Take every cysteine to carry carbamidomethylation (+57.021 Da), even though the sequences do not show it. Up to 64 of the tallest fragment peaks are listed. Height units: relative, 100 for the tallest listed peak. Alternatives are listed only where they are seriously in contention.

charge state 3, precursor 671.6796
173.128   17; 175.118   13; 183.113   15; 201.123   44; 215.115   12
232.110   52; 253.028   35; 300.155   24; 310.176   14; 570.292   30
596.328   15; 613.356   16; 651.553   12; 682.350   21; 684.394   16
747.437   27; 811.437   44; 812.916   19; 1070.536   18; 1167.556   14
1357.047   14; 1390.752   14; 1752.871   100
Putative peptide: VTLADIAVCCVLQM[Oxidation]LYK, 90%
Mods: oxidation on M14
Precursor error: +1.2 ppm
Matched intensity: 45%
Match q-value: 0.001
Source protein: Elongation factor 1-gamma (NEMVEDRAFT_v1g178546, A7RIW1)
Position in protein: 153-169
Taxon: Nematostella vectensis
Residues the ladder does not order: V1-T2, L3-I6, V8-C9, C10-V11, L12-Q13, M14-L15, Y16-K17
Ions assigned:
173.128   17 <a2>; 175.118   13 <none>; 183.113   15 <b2-H2O>; 201.123   44 <b2>; 215.115   12 <none>
232.110   52 <none>; 253.028   35 <none>; 300.155   24 <int(LAD)>; 310.176   14 <y2>; 570.292   30 <y4>
596.328   15 <none>; 613.356   16 <b6>; 651.553   12 <none>; 682.350   21 <none>; 684.394   16 <b7>
747.437   27 <y6-CH4SO>; 811.437   44 <y6>; 812.916   19 <none>; 1070.536   18 <y8>; 1167.556   14 <none>
1357.047   14 <none>; 1390.752   14 <none>; 1752.871   100 <none>

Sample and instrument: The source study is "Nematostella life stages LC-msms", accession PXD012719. This one is from Nematostella vectensis. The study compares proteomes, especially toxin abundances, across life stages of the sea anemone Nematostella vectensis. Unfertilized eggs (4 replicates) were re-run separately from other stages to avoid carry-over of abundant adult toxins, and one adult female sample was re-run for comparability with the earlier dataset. The digestion used trypsin. Measured on Q Exactive. Processing: isotope clusters collapsed and converted to charge 1; other peaks left as measured.